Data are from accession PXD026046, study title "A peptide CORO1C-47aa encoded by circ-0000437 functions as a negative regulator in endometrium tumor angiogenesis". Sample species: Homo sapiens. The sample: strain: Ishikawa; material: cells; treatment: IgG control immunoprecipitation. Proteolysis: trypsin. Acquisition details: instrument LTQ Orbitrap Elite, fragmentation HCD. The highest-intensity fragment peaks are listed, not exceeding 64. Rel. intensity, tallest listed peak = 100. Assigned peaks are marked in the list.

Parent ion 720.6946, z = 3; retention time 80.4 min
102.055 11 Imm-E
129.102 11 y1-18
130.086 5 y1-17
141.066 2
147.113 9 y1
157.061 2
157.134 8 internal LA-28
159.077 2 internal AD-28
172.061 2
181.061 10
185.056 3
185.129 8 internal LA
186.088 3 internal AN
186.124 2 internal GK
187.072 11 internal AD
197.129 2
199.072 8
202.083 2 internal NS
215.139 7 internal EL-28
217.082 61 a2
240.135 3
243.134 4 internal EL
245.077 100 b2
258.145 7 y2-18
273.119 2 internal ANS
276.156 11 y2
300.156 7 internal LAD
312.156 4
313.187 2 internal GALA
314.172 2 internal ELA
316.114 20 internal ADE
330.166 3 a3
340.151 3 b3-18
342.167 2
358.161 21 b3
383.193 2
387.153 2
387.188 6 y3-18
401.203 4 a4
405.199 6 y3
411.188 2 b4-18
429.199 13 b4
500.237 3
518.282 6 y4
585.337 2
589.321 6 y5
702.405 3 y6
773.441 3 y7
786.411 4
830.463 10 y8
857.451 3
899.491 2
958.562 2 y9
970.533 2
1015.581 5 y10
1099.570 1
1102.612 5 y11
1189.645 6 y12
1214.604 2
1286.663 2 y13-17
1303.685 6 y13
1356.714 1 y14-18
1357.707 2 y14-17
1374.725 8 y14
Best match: DELADEIANSSGKGALALEEK
Match confidence: very strong, 99%
Runners-up: nothing close
Calculated monoisotopic mass: 2159.0594 Da
Precursor mass error: +1.2 ppm
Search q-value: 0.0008
From protein: Myosin-9 (MYH9, P35579)
Protein positions: 1704-1724
Species: Homo sapiens
Precursor neutral mass: 2159.062 Da
Stretches of unproven order: D1-E2, D5-I7